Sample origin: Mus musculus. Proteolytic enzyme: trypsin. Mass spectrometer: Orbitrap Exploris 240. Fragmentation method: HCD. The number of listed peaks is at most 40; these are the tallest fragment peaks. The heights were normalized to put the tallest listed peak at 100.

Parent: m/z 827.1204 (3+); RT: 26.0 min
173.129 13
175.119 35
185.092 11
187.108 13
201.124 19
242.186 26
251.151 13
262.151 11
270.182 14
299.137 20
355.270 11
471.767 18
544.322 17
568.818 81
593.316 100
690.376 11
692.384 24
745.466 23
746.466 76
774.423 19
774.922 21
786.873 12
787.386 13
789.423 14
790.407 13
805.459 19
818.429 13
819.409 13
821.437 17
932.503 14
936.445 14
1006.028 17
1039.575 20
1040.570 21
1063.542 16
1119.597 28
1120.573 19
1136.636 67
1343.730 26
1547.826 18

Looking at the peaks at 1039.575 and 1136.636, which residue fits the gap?
The gap comes to 97.061. The residue that fits is proline (P), residue mass 97.053.

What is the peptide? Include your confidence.
IKLDGYELPNSLPPHLVPPSHR
How sure: very high, 99%

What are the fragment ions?
173.129 int SL-28, 175.119 y1, 185.092 int PS, 201.124 int SL, 242.186 b2, 251.151 int HL, 299.137 int PNS, 355.270 b3, 471.767 y8^2+, 544.322 int PPHLV, 568.818 y10^2+, 593.316 y5, 690.376 b6, 692.384 y6, 774.423 y14^2+, 774.922 y14^2+ 13C, 789.423 y21^3+, 805.459 y7, 819.409 b7, 821.437 precursor-17^3+, 932.503 b8, 1039.575 y9, 1040.570 y9 13C, 1119.597 y20^2+, 1136.636 y10, 1343.730 b12, 1547.826 y14